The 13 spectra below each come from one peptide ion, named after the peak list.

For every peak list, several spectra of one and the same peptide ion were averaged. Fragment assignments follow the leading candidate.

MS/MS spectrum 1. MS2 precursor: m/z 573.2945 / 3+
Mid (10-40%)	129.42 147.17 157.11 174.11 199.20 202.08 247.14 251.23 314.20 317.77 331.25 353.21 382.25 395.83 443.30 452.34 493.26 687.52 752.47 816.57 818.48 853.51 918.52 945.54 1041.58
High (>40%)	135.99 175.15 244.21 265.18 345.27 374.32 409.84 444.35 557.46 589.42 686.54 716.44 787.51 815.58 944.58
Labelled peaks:
| m/z | ion |
|---|---|
| 147.17 | y1 |
| 244.21 | y2 |
| 443.30 | y4 |
| 716.44 | y7 |
| 787.51 | y8 |
| 251.23 | b2 |
| 382.25 | b3 |
| 374.32 | b6(2+) |
| 818.48 | b7 |
| 409.84 | b7(2+) |
First choice: IHMLHDAIASDAAQPK
ID confidence: 99%

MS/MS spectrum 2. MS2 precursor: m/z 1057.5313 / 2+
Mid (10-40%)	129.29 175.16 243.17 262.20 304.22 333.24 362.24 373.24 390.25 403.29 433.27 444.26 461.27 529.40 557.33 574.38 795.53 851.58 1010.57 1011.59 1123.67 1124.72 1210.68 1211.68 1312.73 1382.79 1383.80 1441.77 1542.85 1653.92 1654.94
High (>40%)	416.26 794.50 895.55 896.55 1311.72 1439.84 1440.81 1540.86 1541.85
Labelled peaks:
| m/z | ion |
|---|---|
| 175.16 | y1 |
| 304.22 | y2 |
| 403.29 | y3 |
| 794.50 | y6 |
| 895.55 | y7 |
| 1010.57 | y8 |
| 1123.67 | y9 |
| 1210.68 | y10 |
| 1311.72 | y11 |
| 1382.79 | y12 |
| 1439.84 | y13 |
| 1540.86 | y14 |
| 1653.92 | y15 |
| 129.29 | b2 |
| 243.17 | b3 |
| 390.25 | b4 |
| 461.27 | b5 |
| 574.38 | b6 |
| 373.24 | b4-17 |
| 444.26 | b5-17 |
| 557.33 | b6-17 |
| 362.24 | a4 |
| 433.27 | a5 |
| 795.53 | y6 M+1 |
| 896.55 | y7 M+1 |
| 1011.59 | y8 M+1 |
| 1124.72 | y9 M+1 |
| 1211.68 | y10 M+1 |
| 1312.73 | y11 M+1 |
| 1383.80 | y12 M+1 |
| 1440.81 | y13 M+1 |
| 1541.85 | y14 M+1 |
| 1654.94 | y15 M+1 |
First choice: GANFAITGATSLDTPFFVER
ID confidence: 99%

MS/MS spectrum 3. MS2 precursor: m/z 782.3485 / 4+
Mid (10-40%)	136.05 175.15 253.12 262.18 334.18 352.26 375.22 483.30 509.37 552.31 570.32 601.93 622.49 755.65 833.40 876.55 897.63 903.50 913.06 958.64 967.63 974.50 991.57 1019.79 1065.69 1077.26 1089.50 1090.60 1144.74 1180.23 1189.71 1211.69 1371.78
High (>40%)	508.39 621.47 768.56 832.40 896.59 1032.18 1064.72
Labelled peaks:
| m/z | ion |
|---|---|
| 175.15 | y1 |
| 508.39 | y4 |
| 621.47 | y5 |
| 768.56 | y6 |
| 896.59 | y8 |
| 967.63 | y9 |
| 1064.72 | y10 |
| 1211.69 | y11 |
| 1371.78 | y12 |
| 1019.79 | y18(2+) |
| 1077.26 | y19(2+) |
| 253.12 | b2 |
| 352.26 | b3 |
| 483.30 | b4 |
| 570.32 | b5 |
| 832.40 | b7 |
| 903.50 | b8 |
| 974.50 | b9 |
| 1089.50 | b10 |
| 958.64 | b17(2+) |
| 1032.18 | b18(2+) |
| 1144.74 | b21(2+) |
| 1180.23 | b22(2+) |
| 334.18 | b3-18 |
| 552.31 | b5-18 |
| 136.05 | immonium Y |
| 509.37 | y4 M+1 |
| 622.49 | y5 M+1 |
| 833.40 | b7 M+1 |
| 1065.69 | y10 M+1 |
First choice: HDVMSFDAADEDDAVHC[Carbamidomethyl]FPAGAFLGLYR
ID confidence: 99%

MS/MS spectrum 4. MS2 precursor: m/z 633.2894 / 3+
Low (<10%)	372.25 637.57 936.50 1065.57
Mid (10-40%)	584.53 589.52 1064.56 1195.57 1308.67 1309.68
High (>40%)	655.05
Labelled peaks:
| m/z | ion |
|---|---|
| 936.50 | b8 |
| 1064.56 | b9 |
| 1195.57 | b10 |
| 1308.67 | b11 |
| 655.05 | b11(2+) |
| 589.52 | b10-18(2+) |
| 1065.57 | b9 M+1 |
| 1309.68 | b11 M+1 |
First choice: GHGVWHFDQMLLEEEA
ID confidence: 90%
Species: Zea mays

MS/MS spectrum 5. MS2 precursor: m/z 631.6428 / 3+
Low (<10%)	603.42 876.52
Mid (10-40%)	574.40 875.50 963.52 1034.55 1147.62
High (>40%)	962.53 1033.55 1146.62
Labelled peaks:
| m/z | ion |
|---|---|
| 574.40 | y4 |
| 875.50 | y7 |
| 962.53 | y8 |
| 1033.55 | y9 |
| 1146.62 | y10 |
| 876.52 | y7 M+1 |
| 963.52 | y8 M+1 |
| 1034.55 | y9 M+1 |
| 1147.62 | y10 M+1 |
First choice: GASIGDVFLASDVSFHDR
ID confidence: 90%

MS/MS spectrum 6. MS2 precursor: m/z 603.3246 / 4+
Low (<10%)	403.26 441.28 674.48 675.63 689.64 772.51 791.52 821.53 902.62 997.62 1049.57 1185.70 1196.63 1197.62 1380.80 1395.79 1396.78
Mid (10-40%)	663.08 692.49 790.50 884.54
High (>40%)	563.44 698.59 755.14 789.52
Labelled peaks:
| m/z | ion |
|---|---|
| 563.44 | y5 |
| 692.49 | y6 |
| 789.52 | y7 |
| 902.62 | y8 |
| 884.54 | b7 |
| 663.08 | b11(2+) |
| 1395.79 | b12 |
| 698.59 | b12(2+) |
| 755.14 | b13(2+) |
| 674.48 | y6-18 |
| 772.51 | y7-17 |
| 997.62 | y9-18 |
| 689.64 | b12-18(2+) |
| 790.50 | y7 M+1 |
| 1396.78 | b12 M+1 |
First choice: KFERPPEPDLDALLPEGFLAR
ID confidence: 90%

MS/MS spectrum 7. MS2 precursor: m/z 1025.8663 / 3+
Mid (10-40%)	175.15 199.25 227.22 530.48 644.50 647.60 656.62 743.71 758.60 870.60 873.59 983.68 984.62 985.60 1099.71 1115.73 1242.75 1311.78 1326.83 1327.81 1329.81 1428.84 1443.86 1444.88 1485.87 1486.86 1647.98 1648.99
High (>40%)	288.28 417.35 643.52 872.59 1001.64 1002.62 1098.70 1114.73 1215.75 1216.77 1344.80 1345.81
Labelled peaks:
| m/z | ion |
|---|---|
| 175.15 | y1 |
| 288.28 | y2 |
| 417.35 | y3 |
| 530.48 | y4 |
| 643.52 | y5 |
| 758.60 | y6 |
| 872.59 | y7 |
| 1001.64 | y8 |
| 1114.73 | y9 |
| 1215.75 | y10 |
| 1344.80 | y11 |
| 1443.86 | y12 |
| 1647.98 | y14 |
| 227.22 | b2 |
| 656.62 | b6 |
| 870.60 | b8 |
| 983.68 | b9 |
| 1098.70 | b10 |
| 1242.75 | b12 |
| 1329.81 | b13 |
| 1428.84 | b14 |
| 1485.87 | b15 |
| 743.71 | b15(2+) |
| 1326.83 | y11-18 |
| 1311.78 | b13-18 |
| 199.25 | a2 |
| 644.50 | y5 M+1 |
| 873.59 | y7 M+1 |
| 1002.62 | y8 M+1 |
| 1099.71 | b10 M+1 |
| 1115.73 | y9 M+1 |
| 1216.77 | y10 M+1 |
| 1345.81 | y11 M+1 |
| 1444.88 | y12 M+1 |
| 1486.86 | b15 M+1 |
| 1648.99 | y14 M+1 |
First choice: ILTDGRDVLDGSSVGFVETLENDLLELR
ID confidence: 99%

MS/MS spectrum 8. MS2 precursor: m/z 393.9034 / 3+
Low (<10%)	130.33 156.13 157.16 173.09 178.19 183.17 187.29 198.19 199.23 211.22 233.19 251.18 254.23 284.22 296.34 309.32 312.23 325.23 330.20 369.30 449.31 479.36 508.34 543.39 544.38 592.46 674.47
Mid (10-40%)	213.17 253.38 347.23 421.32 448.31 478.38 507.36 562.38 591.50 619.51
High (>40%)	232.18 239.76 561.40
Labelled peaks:
| m/z | ion |
|---|---|
| 232.18 | y2 |
| 347.23 | y3 |
| 448.31 | y4 |
| 561.40 | y5 |
| 674.47 | y6 |
| 369.30 | b3 |
| 619.51 | b5 |
| 330.20 | y3-17 |
| 543.39 | y5-18 |
| 478.38 | a4 |
| 591.50 | a5 |
| 449.31 | y4 M+1 |
| 562.38 | y5 M+1 |
First choice: IRVHILTDGR
ID confidence: 99%
Species: Zea mays

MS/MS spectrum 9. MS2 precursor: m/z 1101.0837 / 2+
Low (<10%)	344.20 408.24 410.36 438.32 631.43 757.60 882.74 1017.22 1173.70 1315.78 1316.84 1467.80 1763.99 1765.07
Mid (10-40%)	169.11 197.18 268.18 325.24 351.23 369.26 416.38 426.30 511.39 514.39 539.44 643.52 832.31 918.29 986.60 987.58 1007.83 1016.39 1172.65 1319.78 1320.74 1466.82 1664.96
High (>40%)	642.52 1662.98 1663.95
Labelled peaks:
| m/z | ion |
|---|---|
| 416.38 | y3 |
| 642.52 | y5 |
| 757.60 | y6 |
| 986.60 | y8 |
| 1172.65 | y10 |
| 1319.78 | y11 |
| 1466.82 | y12 |
| 1662.98 | y14 |
| 832.31 | y14(2+) |
| 1763.99 | y15 |
| 918.29 | y16(2+) |
| 1016.39 | y18(2+) |
| 268.18 | b3 |
| 438.32 | b5 |
| 539.44 | b6 |
| 1316.84 | b13 |
| 410.36 | a5 |
| 511.39 | a6 |
| 882.74 | y15(2+) or b9 |
| 643.52 | y5 M+1 |
| 987.58 | y8 M+1 |
| 1173.70 | y10 M+1 |
| 1320.74 | y11 M+1 |
| 1467.80 | y12 M+1 |
| 1663.95 | y14 M+1 |
| 1765.07 | y15 M+1 |
First choice: GIPVATPVFFADTQDPELRK
ID confidence: 99%

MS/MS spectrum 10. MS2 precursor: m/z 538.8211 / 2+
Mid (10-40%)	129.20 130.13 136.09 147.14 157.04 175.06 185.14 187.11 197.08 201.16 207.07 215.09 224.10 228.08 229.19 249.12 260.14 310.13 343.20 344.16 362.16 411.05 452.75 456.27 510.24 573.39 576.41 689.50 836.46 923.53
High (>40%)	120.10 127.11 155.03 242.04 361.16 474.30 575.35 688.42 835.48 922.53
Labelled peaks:
| m/z | ion |
|---|---|
| 147.14 | y1 |
| 260.14 | y2 |
| 361.16 | y3 |
| 474.30 | y4 |
| 575.35 | y5 |
| 688.42 | y6 |
| 835.48 | y7 |
| 922.53 | y8 |
| 510.24 | y9(2+) |
| 155.03 | b2 |
| 242.04 | b3 |
| 343.20 | y3-18 |
| 456.27 | y4-18 |
| 452.75 | y8-18(2+) |
| 224.10 | b3-18 |
| 127.11 | a2 |
| 120.10 | immonium F |
| 576.41 | y5 M+1 |
| 689.50 | y6 M+1 |
| 836.46 | y7 M+1 |
| 923.53 | y8 M+1 |
First choice: GPSFLTLTLK
ID confidence: 99%

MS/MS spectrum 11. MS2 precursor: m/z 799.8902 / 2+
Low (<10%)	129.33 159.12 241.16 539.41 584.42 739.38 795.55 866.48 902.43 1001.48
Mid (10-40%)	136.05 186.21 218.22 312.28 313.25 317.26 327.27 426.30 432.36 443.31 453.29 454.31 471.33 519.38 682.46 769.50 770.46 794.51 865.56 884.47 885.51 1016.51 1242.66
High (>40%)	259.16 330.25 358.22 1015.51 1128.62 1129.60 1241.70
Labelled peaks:
| m/z | ion |
|---|---|
| 218.22 | y2 |
| 317.26 | y3 |
| 432.36 | y4 |
| 519.38 | y5 |
| 682.46 | y6 |
| 769.50 | y7 |
| 884.47 | y8 |
| 1015.51 | y9 |
| 1128.62 | y10 |
| 1241.70 | y11 |
| 259.16 | b3 |
| 358.22 | b4 |
| 471.33 | b5 |
| 584.42 | b6 |
| 241.16 | b3-18 |
| 453.29 | b5-18 |
| 454.31 | b5-17 |
| 330.25 | a4 |
| 443.31 | a5 |
| 136.05 | immonium Y |
| 770.46 | y7 M+1 |
| 885.51 | y8 M+1 |
| 1016.51 | y9 M+1 |
| 1129.60 | y10 M+1 |
| 1242.66 | y11 M+1 |
First choice: GSNVIIMDSYSDVAK
ID confidence: 99%
Species: Zea mays

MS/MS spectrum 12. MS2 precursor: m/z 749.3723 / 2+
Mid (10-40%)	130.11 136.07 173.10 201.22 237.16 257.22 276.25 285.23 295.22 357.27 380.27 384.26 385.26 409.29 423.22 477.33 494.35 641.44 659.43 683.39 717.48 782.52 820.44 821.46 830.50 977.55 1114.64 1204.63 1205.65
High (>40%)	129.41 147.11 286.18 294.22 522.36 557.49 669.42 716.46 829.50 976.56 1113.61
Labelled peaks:
| m/z | ion |
|---|---|
| 147.11 | y1 |
| 294.22 | y2 |
| 409.29 | y3 |
| 659.43 | y5 |
| 716.46 | y6 |
| 829.50 | y7 |
| 976.56 | y8 |
| 1113.61 | y9 |
| 557.49 | y9(2+) |
| 173.10 | b2 |
| 286.18 | b3 |
| 385.26 | b4 |
| 522.36 | b5 |
| 669.42 | b6 |
| 782.52 | b7 |
| 1204.63 | b11 |
| 130.11 | y1-17 |
| 276.25 | y2-18 |
| 357.27 | a4 |
| 494.35 | a5 |
| 641.44 | a6 or y5-18 |
| 136.07 | immonium Y |
| 717.48 | y6 M+1 |
| 830.50 | y7 M+1 |
| 977.55 | y8 M+1 |
| 1114.64 | y9 M+1 |
| 1205.65 | b11 M+1 |
First choice: GDIVHFLGSYDFK
ID confidence: 99%

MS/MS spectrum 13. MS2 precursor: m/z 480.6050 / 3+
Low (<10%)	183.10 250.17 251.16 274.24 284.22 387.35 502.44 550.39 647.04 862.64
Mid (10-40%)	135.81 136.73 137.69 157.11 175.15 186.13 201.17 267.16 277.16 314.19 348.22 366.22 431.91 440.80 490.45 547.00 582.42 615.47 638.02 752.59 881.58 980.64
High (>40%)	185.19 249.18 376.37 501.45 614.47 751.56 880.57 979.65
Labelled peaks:
| m/z | ion |
|---|---|
| 175.15 | y1 |
| 274.24 | y2 |
| 137.69 | y2(2+) |
| 387.35 | y3 |
| 501.45 | y4 |
| 614.47 | y5 |
| 751.56 | y6 |
| 376.37 | y6(2+) |
| 880.57 | y7 |
| 440.80 | y7(2+) |
| 979.65 | y8 |
| 490.45 | y8(2+) |
| 547.00 | y9(2+) |
| 582.42 | y10(2+) |
| 647.04 | y11(2+) |
| 277.16 | b2 |
| 348.22 | b3 |
| 157.11 | y1-18 |
| 638.02 | y11-18(2+) |
| 249.18 | a2 |
| 251.16 | y4(2+) or y6(3+) |
| 431.91 | y11(3+) or y7-18(2+) |
| 502.44 | y4 M+1 |
| 615.47 | y5 M+1 |
| 752.59 | y6 M+1 |
| 881.58 | y7 M+1 |
| 980.64 | y8 M+1 |
First choice: FEALVEHLNLVR
ID confidence: 99%

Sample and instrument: organism=Zea mays. The fragments were produced by HCD. Fragment m/z values are accurate only to about 0.5.